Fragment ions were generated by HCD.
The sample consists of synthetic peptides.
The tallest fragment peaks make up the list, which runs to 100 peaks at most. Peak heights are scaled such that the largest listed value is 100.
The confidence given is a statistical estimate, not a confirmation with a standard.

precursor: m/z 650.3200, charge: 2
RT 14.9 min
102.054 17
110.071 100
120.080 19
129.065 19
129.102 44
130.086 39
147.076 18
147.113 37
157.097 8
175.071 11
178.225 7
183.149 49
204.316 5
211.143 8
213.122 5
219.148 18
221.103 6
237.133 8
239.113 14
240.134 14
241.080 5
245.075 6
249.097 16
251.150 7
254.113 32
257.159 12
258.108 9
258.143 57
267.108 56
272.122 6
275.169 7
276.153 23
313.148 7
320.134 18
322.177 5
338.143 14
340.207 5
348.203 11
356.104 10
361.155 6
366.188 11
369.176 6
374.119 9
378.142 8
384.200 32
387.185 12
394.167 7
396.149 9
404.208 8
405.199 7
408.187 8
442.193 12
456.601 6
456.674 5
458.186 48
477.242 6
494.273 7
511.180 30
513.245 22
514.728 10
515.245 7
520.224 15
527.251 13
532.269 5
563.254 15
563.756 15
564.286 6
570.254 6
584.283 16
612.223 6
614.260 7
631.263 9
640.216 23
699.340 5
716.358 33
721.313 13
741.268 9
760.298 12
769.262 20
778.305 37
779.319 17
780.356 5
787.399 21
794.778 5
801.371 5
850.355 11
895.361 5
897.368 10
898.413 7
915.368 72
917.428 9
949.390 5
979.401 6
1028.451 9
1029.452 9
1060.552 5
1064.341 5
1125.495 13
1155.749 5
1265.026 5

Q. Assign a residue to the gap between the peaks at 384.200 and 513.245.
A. The peaks are 129.045 apart, matching glutamate (E) with residue mass 129.043.

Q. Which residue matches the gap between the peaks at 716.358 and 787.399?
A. A gap of 71.041 fits alanine (A), residue mass 71.037.

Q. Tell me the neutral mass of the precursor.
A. Multiplying (m/z − 1.00728) by 2 gives a neutral mass of 1298.625 Da.

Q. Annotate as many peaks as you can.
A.
y1+ 147.113
y2+ 275.169
y3+ 404.208
y4+ 532.269
y6+ 716.358
y7+ 787.399
y9++ 527.251
b3+ 384.200
b4+ 513.245
b5+ 584.283
y1-H2O+ 129.102
y1-NH3+ 130.086
y2-H2O+ 257.159
y2-NH3+ 258.143
y3-NH3+ 387.185
y4-NH3+ 515.245
y6-NH3+ 699.340
y8-H2O+ 898.413
b3-H2O+ 366.188
a2+ 219.148
int. PSQ 313.148
int. HEA-H2O 320.134
int. HEA 338.143
int. PSQE 442.193
int. PSQEQ 570.254
immonium E 102.054
immonium H 110.071
immonium F 120.080

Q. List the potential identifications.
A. FVHEAPSQEQK - 99%

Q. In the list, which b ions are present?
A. b3, b4 and b5.

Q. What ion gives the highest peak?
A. The m/z 110.071 peak is immonium H, meaning the immonium ion of histidine.

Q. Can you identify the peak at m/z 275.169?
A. The ion observed at m/z 275.169 is y2+. It represents the last 2 residues (QK), charge 1+.